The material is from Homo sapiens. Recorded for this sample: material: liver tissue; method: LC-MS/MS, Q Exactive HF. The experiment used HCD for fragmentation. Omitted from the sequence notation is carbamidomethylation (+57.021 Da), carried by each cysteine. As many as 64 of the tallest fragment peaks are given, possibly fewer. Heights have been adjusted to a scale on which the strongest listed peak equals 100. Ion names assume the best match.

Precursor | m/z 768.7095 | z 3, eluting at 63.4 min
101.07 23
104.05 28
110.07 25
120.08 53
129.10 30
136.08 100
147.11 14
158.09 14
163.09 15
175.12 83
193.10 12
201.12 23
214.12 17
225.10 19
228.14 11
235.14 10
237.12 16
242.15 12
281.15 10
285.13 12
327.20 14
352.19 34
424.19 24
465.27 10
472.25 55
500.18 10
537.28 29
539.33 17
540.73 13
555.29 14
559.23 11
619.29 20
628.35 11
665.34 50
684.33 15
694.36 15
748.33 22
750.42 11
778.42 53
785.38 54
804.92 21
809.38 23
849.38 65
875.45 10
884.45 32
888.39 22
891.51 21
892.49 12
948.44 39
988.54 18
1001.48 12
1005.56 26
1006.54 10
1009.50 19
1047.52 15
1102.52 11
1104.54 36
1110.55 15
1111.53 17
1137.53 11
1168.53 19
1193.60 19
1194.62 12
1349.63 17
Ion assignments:
175.12: y1 +R
472.25: y4 +PAE
619.29: y5 +M[Oxidation]
748.33: y6 +E
849.38: y7 +T
948.44: y8 +V
1168.53: y10 +GY
225.10: b2 +SH
424.19: b4 +QA
537.28: b5 +I
665.34: b6 +Q
778.42: b7 +I
891.51: b8 +L
1005.56: b10 +GG
1193.60: b12 +MG
158.09: y1-NH3
555.29: y5-CH4SO
684.33: y6-CH4SO
785.38: y7-CH4SO
884.45: y8-CH4SO
1047.52: y9-CH4SO
1104.54: y10-CH4SO
201.12: VT internal
228.14: LGG internal
242.15: IQ internal
101.07: imm(Q)
104.05: imm(M)
110.07: imm(H)
136.08: imm(Y)
Ranking: {"SHQAIQILGGMGYVTEM[Oxidation]PAER": "99%"}
Formula: C98H158N28O32S2
Precursor mass error: +1.2 ppm
Protein: Short-chain specific acyl-CoA dehydrogenase, mitochondrial (ACADS, P16219)
Residues: 360-380
Precursor neutral mass: 2303.107 Da